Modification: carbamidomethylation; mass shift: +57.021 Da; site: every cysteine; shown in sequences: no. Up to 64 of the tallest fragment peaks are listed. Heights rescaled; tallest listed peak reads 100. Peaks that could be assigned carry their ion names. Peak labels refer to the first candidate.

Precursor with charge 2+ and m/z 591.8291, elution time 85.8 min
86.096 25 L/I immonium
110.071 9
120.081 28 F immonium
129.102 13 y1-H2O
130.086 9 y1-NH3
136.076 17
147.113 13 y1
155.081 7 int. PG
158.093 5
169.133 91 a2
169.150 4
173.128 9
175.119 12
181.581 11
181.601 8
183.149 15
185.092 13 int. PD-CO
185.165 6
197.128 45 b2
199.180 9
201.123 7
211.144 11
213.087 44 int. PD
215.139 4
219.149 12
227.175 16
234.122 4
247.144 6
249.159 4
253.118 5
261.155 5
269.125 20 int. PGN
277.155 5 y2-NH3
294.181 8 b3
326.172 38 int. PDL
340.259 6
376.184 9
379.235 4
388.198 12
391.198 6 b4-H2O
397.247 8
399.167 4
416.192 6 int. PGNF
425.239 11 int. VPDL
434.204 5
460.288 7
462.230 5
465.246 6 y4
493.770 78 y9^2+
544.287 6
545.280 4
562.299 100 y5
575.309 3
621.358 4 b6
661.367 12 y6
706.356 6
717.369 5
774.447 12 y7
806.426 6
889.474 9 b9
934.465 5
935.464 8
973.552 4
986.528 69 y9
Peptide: PVPDLVPGNFK
Est. probability: 99%
Modified residues: none | Elemental formula: C56H87N13O15 | Monoisotopic mass: 1181.6445 Da | Precursor mass error: -0.7 ppm | Share of listed intensity explained: 70% | Backbone bonds with an ion: 8 of 10 | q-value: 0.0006 | Taxon: Homo sapiens | Order taken from the database: P1-V2, G8-N9

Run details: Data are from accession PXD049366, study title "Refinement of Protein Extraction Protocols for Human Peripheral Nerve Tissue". Organism: Homo sapiens. Experimental condition: material: sural nerve tissue, fresh frozen; extract: RIPA buffer then 8 M urea, Bullet Blender; dose: 4700 µg tissue. Digestion: trypsin. The spectra come from Orbitrap Eclipse, and fragmentation was by HCD.